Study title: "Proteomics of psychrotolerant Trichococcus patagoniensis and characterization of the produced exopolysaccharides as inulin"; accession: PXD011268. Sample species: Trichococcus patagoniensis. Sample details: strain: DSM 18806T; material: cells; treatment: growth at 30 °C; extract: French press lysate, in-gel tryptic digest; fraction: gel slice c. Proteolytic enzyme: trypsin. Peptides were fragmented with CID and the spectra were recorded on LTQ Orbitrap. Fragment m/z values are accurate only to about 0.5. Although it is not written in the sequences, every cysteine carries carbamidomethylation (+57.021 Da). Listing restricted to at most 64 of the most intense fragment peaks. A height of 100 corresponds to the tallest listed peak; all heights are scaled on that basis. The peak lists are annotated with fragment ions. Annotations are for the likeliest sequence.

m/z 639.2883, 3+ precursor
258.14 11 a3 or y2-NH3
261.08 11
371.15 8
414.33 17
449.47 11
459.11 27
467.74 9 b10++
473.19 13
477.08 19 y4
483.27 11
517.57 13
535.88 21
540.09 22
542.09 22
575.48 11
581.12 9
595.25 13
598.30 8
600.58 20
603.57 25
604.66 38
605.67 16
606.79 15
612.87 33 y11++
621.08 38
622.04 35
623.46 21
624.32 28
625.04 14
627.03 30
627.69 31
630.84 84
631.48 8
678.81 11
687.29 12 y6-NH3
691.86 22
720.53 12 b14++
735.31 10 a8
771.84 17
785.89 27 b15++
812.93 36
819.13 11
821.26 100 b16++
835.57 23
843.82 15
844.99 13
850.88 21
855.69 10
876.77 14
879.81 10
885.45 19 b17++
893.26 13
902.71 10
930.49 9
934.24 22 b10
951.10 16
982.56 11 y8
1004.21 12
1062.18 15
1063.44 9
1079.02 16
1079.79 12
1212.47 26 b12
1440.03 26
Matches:
#1 IDGADGYANGYDVQMAQK (90%)
Modified residues: none
Molecular formula: C81H122N22O30S
Calculated mass: 1914.8418 Da
Explained intensity: 25%
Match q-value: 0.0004
Source protein: Amino acid ABC transporter substrate-binding protein (PAAT family) (C8U37_101212, A0A2T5IRC8)
Species: Trichococcus patagoniensis
Precursor neutral mass: 1914.843 Da
Residues whose order the peaks leave open: I1-Y7, A8-G10, Y11-D12, V13-Q14